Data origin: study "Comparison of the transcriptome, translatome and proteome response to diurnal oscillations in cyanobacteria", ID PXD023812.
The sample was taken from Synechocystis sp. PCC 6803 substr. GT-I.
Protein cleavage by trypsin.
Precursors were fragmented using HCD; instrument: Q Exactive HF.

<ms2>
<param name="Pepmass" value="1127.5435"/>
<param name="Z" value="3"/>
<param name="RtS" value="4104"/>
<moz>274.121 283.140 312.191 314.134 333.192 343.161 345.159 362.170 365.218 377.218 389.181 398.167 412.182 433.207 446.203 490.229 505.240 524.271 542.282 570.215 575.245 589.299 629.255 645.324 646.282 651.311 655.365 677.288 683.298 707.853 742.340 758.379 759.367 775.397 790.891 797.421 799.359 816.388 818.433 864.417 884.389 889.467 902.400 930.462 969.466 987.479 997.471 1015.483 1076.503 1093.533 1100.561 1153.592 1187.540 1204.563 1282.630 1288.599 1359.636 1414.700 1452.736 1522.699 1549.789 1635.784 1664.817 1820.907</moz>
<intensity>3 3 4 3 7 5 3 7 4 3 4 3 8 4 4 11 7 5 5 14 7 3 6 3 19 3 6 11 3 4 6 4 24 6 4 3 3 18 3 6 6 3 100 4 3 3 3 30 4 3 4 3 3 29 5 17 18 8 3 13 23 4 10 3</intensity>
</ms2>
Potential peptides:
* NPAEYALGPYQPITTELYAC(cam)ILPQGDGDWK, 0.99
Molecular formula: C154H226N36O48S
Theoretical neutral mass: 3379.6071 Da
Backbone bonds with an ion: 18 of 29
From protein: Sll0064 protein (sll0064, Q55146)
Location: 213-242
Annotated peaks:
274.121  int C(cam)I
283.140  b3
312.191  int PIT
333.192  y2
345.159  int AC(cam)I
389.181  int PYQ
398.167  int PQGD
412.182  b4
446.203  int GPYQ
505.240  y4
542.282  int PITTE
570.215  int PQGDGD
575.245  b5
629.255  b6-NH3
645.324  int PAEYAL
646.282  b6
655.365  int PITTEL
677.288  y6
742.340  b7-NH3
759.367  b7
799.359  b8-NH3
816.388  b8
884.389  y8-H2O
902.400  y8
997.471  y9-H2O
1015.483  y9
1076.503  b10
1187.540  b11-NH3
1204.563  b11
1288.599  y11
1359.636  y12
1414.700  b13
1522.699  y13
1635.784  y14